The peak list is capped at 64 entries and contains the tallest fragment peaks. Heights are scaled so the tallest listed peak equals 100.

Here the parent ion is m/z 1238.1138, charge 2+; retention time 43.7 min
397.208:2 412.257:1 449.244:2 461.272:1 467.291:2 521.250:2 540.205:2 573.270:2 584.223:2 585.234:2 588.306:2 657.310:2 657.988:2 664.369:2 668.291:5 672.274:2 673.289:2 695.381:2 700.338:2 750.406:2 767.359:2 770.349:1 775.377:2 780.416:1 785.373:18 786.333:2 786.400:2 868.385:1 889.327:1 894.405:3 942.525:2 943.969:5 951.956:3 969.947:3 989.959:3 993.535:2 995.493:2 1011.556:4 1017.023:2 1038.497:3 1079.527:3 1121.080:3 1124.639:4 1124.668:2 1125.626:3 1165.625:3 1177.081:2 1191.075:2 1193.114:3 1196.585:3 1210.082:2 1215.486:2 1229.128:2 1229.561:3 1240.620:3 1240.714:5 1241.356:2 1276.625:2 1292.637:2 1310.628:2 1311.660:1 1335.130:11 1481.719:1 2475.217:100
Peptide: EEALQDVPIAVSAFSQDSLEAQK - weak
Measured neutral mass: 2474.213 Da
Assignments: b6-H2O at 668.291, b7-H2O at 767.359, b7 at 785.373, y18-H2O 2+ at 943.969, y19 2+ at 1017.023, b11 at 1165.625, p-H2O 2+ at 1229.128, y12-H2O at 1292.637, y12 at 1310.628

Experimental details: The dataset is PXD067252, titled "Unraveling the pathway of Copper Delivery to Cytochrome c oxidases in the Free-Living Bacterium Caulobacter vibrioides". Taxonomy: Caulobacter vibrioides NA1000. The sample: strain: NA1000; material: whole cells. The proteins underwent trypsin digestion. Instrument of acquisition: timsTOF Pro.